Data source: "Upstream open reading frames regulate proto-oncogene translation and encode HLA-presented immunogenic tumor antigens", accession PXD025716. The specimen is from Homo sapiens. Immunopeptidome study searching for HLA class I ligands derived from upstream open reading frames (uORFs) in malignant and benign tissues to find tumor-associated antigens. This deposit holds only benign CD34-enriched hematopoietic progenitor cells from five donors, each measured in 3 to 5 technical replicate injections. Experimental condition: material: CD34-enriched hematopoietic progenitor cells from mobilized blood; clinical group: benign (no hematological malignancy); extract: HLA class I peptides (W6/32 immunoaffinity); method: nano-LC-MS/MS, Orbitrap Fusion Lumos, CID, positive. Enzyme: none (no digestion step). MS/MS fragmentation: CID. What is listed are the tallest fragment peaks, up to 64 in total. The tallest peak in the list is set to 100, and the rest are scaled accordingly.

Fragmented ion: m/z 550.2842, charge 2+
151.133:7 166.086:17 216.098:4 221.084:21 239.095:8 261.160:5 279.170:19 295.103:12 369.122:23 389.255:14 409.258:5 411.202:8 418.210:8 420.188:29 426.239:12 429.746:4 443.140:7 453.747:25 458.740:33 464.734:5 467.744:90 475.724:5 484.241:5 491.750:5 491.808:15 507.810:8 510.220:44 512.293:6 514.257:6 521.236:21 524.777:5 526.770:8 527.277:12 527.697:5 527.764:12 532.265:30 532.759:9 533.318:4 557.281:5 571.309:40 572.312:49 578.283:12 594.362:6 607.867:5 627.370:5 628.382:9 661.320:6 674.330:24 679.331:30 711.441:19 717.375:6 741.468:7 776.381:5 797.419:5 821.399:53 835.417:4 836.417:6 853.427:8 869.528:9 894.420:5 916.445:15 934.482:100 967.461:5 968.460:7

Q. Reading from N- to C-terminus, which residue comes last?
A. It is phenylalanine (F).

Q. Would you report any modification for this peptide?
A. The answer is no.

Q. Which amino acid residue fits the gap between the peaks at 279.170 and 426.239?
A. The step is 147.069; phenylalanine (F) has residue mass 147.068 and matches it.

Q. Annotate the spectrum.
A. 166.086 y1, 261.160 y2-H2O, 279.170 y2, 411.202 b7^2, 426.239 y3, 458.740 b8-H2O^2, 467.744 b8^2, 557.281 y4, 674.330 b6, 821.399 b7, 934.482 b8

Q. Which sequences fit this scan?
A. SRVAEMFLF 99%

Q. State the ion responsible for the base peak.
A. The peak at m/z 934.482 belongs to b8, i.e. the first 8 residues (SRVAEMFL), charge 1+.